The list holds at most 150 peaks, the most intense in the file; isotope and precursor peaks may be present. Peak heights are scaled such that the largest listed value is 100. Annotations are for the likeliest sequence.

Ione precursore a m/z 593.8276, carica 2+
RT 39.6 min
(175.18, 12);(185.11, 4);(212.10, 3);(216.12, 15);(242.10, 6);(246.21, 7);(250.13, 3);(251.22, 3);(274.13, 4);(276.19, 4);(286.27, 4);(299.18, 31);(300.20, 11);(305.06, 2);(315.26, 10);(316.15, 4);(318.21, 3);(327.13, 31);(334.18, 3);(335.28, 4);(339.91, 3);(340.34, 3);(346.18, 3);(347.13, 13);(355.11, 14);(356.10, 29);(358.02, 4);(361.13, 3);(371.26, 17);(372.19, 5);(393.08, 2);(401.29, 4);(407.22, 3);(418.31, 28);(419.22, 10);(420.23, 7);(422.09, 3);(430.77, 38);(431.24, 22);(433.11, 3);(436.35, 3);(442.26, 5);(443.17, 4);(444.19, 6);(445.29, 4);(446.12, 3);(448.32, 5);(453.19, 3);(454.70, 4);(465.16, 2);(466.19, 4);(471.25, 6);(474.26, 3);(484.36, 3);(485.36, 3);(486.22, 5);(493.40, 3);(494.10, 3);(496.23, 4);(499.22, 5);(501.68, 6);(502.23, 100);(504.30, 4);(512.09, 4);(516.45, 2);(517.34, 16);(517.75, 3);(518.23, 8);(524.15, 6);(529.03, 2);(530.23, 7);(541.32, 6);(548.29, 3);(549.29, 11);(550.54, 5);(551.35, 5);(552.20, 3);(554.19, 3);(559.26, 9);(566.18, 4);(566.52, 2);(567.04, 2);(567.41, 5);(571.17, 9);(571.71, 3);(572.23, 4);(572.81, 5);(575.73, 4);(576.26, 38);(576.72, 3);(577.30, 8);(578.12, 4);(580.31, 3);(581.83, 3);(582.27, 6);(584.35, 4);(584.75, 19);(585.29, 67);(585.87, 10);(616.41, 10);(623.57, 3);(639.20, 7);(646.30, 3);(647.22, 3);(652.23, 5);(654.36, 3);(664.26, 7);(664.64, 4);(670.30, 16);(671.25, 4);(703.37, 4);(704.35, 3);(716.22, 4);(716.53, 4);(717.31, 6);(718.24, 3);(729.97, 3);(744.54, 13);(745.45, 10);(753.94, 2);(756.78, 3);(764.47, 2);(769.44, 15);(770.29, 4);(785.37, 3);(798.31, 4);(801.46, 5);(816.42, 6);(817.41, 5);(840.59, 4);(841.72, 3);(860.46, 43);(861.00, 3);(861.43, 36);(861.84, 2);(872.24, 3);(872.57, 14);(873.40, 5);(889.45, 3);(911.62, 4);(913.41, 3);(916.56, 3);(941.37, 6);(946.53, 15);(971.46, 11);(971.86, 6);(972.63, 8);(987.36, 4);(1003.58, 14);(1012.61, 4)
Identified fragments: 175.18 y1+ +R | 246.21 y2+ +A | 347.13 y3+ +T | 418.31 y4+ +A | 517.34 y5+ +V | 616.41 y6+ +V | 744.54 y7+ +Q | 872.57 y8+ +Q | 971.46 y9+ +V | 216.12 b2+ +SQ | 315.26 b3+ +V | 571.17 b5+ +QQ | 670.30 b6+ +V | 769.44 b7+ +V | 1012.61 b10+ +ATA | 585.29 parent-H2O++ | 419.22 y4+ M+1 | 671.25 b6+ M+1 | 770.29 b7+ M+1 | 873.40 y8+ M+1
Shortlist:
* SQVQQVVATAR | 0.99
Modifications: none
Calculated monoisotopic mass: 1185.6466 Da
Intensity explained: 23%
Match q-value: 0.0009
Observed mass: 1185.641 Da

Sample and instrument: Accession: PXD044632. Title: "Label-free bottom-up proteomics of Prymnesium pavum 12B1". The sample analysed here came from Prymnesium parvum. Sample conditions: strain: 12B1; material: lyophilized cell pellet; extract: tryptic peptides (urea/SDS lysate). Enzymatic digestion was performed using trypsin. Fragmentation was carried out by CID, with Orbitrap Fusion as the instrument. Fragment tolerance: 0.5 m/z.